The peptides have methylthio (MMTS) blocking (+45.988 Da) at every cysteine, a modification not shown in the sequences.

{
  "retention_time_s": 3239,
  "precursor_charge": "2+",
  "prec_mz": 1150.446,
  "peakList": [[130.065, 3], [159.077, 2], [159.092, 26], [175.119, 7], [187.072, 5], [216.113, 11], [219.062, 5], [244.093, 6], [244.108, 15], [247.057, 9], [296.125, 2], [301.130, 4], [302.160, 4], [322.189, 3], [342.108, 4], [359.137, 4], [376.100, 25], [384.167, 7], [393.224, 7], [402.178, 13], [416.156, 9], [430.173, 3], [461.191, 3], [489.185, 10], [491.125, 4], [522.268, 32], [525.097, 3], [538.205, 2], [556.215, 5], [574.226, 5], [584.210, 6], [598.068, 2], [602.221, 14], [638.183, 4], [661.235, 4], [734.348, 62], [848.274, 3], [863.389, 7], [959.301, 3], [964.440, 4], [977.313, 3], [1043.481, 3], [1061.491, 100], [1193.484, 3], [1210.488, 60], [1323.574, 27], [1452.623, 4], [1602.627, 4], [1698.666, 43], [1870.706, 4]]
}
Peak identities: y9 1061.491, y6 734.348, y10 1210.488, y14 1698.666, y4 522.268, y11 1323.574, Imm-W 159.092, int PCE 376.100, int GW 244.108, b6 602.221, a4 402.178, int GW-28 216.113, int PCEL 489.185, int PC 247.057, int GWGD 416.156, y1 175.119, y3 393.224, y7 863.389, b6-18 584.210, b3 244.093, a6 574.226, b2 187.072, int PC-28 219.062, int PCELC 638.183, int GWG 301.130, int DPCE 491.125, y12 1452.623, y8 964.440, y16 1870.706, int WGD 359.137, y2 322.189, int LCPT 461.191, b9-18 959.301, b8 848.274, b9 977.313, b4 430.173, y9-18 1043.481, a2 159.077
First choice: GEGWGDPCELCPTEPDEAFR (confidence 99%)
Formula: C96H138N24O34S4; Theoretical neutral mass: 2298.8690 Da; Intensity explained: 93%; Cleavages seen: 15 of 19; Source protein: Fibrillin-1 (Fbn1, Q61554); Protein positions: 2091-2110; Organism: Mus musculus; Neutral mass: 2298.877 Da; Order taken from the database: G1-E2, G5-D6, P7-C8, P15-D16

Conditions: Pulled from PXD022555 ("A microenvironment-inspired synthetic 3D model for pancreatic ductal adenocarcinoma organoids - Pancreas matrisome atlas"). This one is from Mus musculus. Atlas of the normal mouse pancreas matrisome, built to inform a synthetic 3D matrix for pancreatic ductal adenocarcinoma organoids. Extracellular matrix proteins from normal pancreata of 10 C57BL/6 mice were profiled by label-free LC-MS/MS. The sample: strain: C57BL/6; material: pancreas; health: normal; extract: extracellular matrix proteins. Digest: trypsin. Measured on Q Exactive HF-X.